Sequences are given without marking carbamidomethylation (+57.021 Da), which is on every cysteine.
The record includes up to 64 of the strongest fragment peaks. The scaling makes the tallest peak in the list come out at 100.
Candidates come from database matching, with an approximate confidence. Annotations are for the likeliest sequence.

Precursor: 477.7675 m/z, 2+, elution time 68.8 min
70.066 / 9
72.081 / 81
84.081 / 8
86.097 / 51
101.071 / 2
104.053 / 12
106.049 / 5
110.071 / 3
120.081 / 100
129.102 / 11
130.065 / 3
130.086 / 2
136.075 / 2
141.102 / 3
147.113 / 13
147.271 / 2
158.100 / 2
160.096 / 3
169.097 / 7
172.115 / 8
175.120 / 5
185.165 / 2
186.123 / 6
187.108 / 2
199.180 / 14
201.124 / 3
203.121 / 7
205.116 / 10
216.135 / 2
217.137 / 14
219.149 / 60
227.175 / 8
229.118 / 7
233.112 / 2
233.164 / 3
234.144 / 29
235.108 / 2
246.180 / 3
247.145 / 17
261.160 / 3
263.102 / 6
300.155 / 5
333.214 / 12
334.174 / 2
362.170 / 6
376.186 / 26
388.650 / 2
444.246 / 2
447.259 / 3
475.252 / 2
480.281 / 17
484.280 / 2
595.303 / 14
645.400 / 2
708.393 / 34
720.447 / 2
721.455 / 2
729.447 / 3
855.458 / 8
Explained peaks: 147.113 y1 +K, 234.144 y2 +S, 333.214 y3 +V, 480.281 y4 +F, 595.303 y5 +D, 708.393 y6 +L, 855.458 y7 +F, 247.145 b2 +VF, 475.252 b4 +LD, 129.102 y1-H2O, 130.086 y1-NH3, 216.135 y2-H2O, 219.149 a2, 447.259 a4, 169.097 int. VS-H2O, 187.108 int. VS, 201.124 int. LD-CO, 229.118 int. LD, 233.164 int. FL-CO, 235.108 int. DF-CO, 261.160 int. FL, 263.102 int. DF, 334.174 int. FVS, 362.170 int. DFV, 376.186 int. FLD, 72.081 Imm-V, 84.081 Imm-K-NH3, 86.097 Imm-L/I, 120.081 Imm-F
Possible sequences:
1. VFLDFVSK	very high, 99%
Elemental formula: C47H71N9O12
Calculated monoisotopic mass: 953.5222 Da
Mass error: -1.9 ppm
Bonds covered: 7 of 7
Protein's organism: Dreissena polymorpha
Observed mass: 953.520 Da
Order not shown by the fragments: none

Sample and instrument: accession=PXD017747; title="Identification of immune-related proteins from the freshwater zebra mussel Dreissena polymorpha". Organism: Dreissena polymorpha. Peptides were generated by digestion with trypsin. Spectrometer: Q Exactive HF.